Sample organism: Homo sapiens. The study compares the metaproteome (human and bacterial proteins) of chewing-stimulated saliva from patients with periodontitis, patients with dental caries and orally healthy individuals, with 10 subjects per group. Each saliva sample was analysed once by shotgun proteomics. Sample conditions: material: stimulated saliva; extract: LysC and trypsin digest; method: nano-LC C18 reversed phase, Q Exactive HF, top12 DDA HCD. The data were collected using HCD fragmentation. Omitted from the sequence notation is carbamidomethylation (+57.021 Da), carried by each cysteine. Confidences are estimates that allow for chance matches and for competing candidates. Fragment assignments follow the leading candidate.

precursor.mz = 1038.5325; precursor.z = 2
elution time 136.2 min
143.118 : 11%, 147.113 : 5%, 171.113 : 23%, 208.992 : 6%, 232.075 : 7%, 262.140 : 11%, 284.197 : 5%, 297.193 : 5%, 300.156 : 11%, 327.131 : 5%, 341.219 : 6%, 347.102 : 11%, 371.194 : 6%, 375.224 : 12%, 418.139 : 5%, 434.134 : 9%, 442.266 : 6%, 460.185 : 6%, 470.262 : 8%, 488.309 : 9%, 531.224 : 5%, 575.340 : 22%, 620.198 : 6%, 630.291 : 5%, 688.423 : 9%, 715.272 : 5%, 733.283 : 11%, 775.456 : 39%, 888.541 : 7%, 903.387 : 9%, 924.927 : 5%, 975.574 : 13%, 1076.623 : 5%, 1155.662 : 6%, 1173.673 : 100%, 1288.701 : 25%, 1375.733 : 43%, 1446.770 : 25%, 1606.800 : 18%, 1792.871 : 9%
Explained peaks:
y11 1173.673
y13 1375.733
y7 775.456
y12 1288.701
y14 1446.770
b2 171.113
y5 575.340
y15 1606.800
y9 975.574
y3 375.224
GEC internal 347.102
y2 262.140
a2 143.118
LGE internal 300.156
y6 688.423
CASD internal 434.134
b9 903.387
y17 1792.871
y4 488.309
b5 470.262
CA internal 232.075
y8 888.541
a5 442.266
b4 341.219
y11-H2O 1155.662
LGEC internal 460.185
b6 630.291
b3 284.197
y10 1076.623
y1 147.113
GECA internal 418.139
Candidate sequences:
* AVLGECASDPTSISLSLLDK [99%]
PTMs: only the fixed ones
Monoisotopic mass: 2075.0456 Da
Protein match: BPI fold-containing family A member 2 (BPIFA2, Q96DR5)
Species: Homo sapiens